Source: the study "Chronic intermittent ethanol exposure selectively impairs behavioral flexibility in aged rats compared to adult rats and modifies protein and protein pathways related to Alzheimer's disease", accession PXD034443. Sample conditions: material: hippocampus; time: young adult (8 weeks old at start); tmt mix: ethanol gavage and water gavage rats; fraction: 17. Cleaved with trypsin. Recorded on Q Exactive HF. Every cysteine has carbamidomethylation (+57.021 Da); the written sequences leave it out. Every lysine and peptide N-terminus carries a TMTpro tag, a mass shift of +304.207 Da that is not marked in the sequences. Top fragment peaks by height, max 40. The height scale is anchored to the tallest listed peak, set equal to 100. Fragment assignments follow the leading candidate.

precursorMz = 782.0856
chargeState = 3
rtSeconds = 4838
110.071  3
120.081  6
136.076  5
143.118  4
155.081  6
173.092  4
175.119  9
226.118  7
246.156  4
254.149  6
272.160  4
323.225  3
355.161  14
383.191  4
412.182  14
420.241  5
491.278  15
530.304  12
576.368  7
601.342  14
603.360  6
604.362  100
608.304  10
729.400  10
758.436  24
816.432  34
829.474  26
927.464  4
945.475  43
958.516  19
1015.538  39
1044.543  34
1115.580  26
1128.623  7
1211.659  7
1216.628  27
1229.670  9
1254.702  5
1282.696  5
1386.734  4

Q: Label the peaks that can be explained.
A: 155.081 [internal PG] | 173.092 [internal TA] | 175.119 [y1+] | 226.118 [internal PGA] | 246.156 [y2+] | 254.149 [internal GLT-H2O] | 272.160 [internal GLT] | 355.161 [internal PGAE] | 412.182 [internal PGAEG] | 420.241 [b1+] | 491.278 [b2+] | 530.304 [y5+] | 576.368 [a3+] | 601.342 [y6+] | 604.362 [b3+] | 729.400 [y7+] | 758.436 [b5+] | 816.432 [y8+] | 829.474 [b6+] | 927.464 [y9-H2O+] | 945.475 [y9+] | 958.516 [b7+] | 1015.538 [b8+] | 1044.543 [y10+] | 1115.580 [y11+] | 1128.623 [b9+] | 1211.659 [b10-H2O+] | 1216.628 [y12+] | 1229.670 [b10+] | 1282.696 [b11-H2O+] | 1386.734 [y14+]

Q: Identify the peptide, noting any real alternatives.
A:
* DALPGAEGLTAVESQAGNLAR | 0.99

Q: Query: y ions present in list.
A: y1, y2, y5, y6, y7, y8, y9, y10, y11, y12 and y14.

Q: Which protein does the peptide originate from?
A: ATP-binding cassette sub-family A member 2 (Abca2, Q9ESR9), residues 1341 to 1361.

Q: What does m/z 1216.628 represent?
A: For m/z 1216.628, the assignment is y12+: the last 12 residues (TAVESQAGNLAR), charge 1+.

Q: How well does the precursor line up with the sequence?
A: The error is -0.2 ppm relative to the theoretical m/z of 782.0858.